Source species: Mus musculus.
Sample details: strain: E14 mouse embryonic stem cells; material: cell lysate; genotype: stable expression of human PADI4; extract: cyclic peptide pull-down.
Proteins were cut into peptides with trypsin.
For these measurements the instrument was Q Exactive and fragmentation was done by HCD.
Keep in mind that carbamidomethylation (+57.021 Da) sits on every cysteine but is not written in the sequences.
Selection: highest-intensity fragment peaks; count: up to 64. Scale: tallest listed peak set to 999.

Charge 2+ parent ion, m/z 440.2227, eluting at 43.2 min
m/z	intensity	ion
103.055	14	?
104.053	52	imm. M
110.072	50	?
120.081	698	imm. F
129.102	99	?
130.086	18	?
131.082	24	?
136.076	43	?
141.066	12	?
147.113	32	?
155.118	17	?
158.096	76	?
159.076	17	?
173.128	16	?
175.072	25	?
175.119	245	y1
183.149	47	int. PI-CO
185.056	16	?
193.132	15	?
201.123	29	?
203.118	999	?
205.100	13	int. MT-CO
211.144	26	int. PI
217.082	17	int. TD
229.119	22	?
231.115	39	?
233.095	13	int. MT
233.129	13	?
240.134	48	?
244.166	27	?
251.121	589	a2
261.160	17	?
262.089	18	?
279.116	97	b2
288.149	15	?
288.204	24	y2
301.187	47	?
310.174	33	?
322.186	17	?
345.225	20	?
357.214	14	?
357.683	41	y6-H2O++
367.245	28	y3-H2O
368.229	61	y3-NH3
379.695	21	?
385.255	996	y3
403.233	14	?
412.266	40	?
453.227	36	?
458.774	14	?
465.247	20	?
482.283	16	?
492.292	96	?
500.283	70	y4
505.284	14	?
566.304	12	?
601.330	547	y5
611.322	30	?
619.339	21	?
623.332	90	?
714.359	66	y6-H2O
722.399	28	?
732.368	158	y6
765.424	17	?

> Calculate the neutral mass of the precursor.
878.431 Da, i.e. (m/z − 1.00728) × 2.

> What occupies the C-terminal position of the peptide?
Arginine, R.

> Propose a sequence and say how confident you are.
FMTDPIR
Assignment confidence: 99%
Other candidates: n/a

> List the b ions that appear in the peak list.
b2.

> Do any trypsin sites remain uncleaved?
No missed cleavages.

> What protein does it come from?
Eukaryotic initiation factor 4A-III (Eif4a3, Q91VC3), residues 232 to 238.

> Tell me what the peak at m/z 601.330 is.
m/z 601.330 is labelled y5, which refers to the last 5 residues (TDPIR), charge 1+.